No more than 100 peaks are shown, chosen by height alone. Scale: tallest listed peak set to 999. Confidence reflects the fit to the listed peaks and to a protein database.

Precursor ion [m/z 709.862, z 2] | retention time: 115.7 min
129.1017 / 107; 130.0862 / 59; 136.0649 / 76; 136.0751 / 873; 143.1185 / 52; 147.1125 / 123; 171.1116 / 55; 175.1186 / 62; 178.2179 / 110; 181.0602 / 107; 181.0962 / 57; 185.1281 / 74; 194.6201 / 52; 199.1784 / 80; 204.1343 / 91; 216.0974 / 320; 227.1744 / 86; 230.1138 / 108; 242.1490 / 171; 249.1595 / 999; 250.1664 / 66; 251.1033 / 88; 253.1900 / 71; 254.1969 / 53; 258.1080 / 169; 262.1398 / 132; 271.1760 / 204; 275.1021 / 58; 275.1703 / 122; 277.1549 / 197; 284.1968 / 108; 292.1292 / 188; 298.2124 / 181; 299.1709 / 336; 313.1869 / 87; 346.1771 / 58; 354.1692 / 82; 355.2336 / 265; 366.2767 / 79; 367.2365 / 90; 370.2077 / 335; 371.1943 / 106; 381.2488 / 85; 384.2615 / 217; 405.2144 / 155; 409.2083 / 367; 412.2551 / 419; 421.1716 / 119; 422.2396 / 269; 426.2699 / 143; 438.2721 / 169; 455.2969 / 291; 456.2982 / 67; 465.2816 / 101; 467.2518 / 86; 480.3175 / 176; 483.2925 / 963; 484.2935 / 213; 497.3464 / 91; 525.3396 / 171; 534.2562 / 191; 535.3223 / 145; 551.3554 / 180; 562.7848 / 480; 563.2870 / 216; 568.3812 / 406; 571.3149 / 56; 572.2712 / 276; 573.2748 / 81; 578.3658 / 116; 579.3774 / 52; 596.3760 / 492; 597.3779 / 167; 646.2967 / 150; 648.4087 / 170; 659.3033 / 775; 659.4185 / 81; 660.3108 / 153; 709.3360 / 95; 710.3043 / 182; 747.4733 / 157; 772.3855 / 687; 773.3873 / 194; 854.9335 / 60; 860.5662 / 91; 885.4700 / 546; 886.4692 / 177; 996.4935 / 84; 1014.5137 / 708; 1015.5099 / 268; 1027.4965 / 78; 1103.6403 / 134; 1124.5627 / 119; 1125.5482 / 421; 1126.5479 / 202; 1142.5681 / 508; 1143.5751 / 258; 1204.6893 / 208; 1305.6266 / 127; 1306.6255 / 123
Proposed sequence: LYQEIISYFDK (confidence 0.99)
Mods: none; Elemental formula: C68H99N13O20; Intensity explained: 51%; Protein: Dedicator of cytokinesis protein 5 (DOCK5, Q9H7D0); Protein positions: 1300-1310; Protein's organism: Homo sapiens; Measured neutral mass: 1417.709 Da; Stretches of unproven order: none
Ion assignments: 147.11 -> y1 +K | 262.14 -> y2 +D | 409.21 -> y3 +F | 572.27 -> y4 +Y | 659.30 -> y5 +S | 772.39 -> y6 +I | 885.47 -> y7 +I | 1014.51 -> y8 +E | 1142.57 -> y9 +Q | 1305.63 -> y10 +Y | 277.15 -> b2 +LY | 405.21 -> b3 +Q | 534.26 -> b4 +E | 129.10 -> y1-H2O | 130.09 -> y1-NH3 | 1124.56 -> y9-H2O | 1125.55 -> y9-NH3 | 562.78 -> y9-H2O^2 | 249.16 -> a2 | 199.18 -> int II-CO | 227.17 -> int II | 230.11 -> int QE-CO | 251.10 -> int SY | 258.11 -> int QE | 292.13 -> int YQ | 371.19 -> int QEI | 421.17 -> int YQE | 136.08 -> Imm-Y | 563.29 -> y9-H2O^2 M+1 | 573.27 -> y4 M+1 | 660.31 -> y5 M+1 | 773.39 -> y6 M+1 | 886.47 -> y7 M+1 | 1015.51 -> y8 M+1 | 1126.55 -> y9-NH3 M+1 | 1143.58 -> y9 M+1 | 1306.63 -> y10 M+1

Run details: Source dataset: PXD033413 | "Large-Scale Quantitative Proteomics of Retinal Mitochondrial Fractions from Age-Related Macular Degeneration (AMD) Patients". The sample was sourced from Homo sapiens. Sample conditions: material: retinal pigment epithelium, organelle-enriched fraction; clinical group: no AMD (Minnesota Grading System stage 1). Digestion was done with trypsin. Which instrument? Orbitrap Fusion Lumos.